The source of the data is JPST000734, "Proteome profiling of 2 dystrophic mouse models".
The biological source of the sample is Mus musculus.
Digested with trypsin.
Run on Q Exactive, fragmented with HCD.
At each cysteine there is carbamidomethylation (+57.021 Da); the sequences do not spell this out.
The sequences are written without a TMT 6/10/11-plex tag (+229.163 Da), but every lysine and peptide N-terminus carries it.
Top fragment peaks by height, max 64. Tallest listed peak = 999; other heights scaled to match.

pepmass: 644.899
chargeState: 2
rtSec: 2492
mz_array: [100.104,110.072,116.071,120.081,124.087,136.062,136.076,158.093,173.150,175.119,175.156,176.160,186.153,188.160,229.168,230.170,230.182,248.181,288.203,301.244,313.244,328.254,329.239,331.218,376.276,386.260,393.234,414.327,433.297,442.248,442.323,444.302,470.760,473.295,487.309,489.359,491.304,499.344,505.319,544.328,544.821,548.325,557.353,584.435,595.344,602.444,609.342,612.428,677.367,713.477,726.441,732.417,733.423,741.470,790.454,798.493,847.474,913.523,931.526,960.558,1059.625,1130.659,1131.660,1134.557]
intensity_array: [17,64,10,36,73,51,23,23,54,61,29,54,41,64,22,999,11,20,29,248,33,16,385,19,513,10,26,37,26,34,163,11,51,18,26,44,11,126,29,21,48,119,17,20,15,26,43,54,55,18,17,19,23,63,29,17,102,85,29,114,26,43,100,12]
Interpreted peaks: 376.276 (y1+), 491.304 (y2+), 548.325 (y3+), 677.367 (y4+), 790.454 (y5+), 847.474 (y6+), 960.558 (y7+), 329.239 (b1+), 442.323 (b2+), 499.344 (b3+), 612.428 (b4+), 741.470 (b5+), 798.493 (b6+), 913.523 (b7+), 473.295 (y2-H2O+), 301.244 (a1+), 414.327 (a2+), 584.435 (a4+), 713.477 (a5+), 230.170 (cleaved tag)
Call: VIGLEGDK, 99%
PTMs: only the fixed ones
Chemical formula: C52[13C]8H103N11[15N]2O17
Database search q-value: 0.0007
Organism: Mus musculus
Measured neutral mass: 1287.783 Da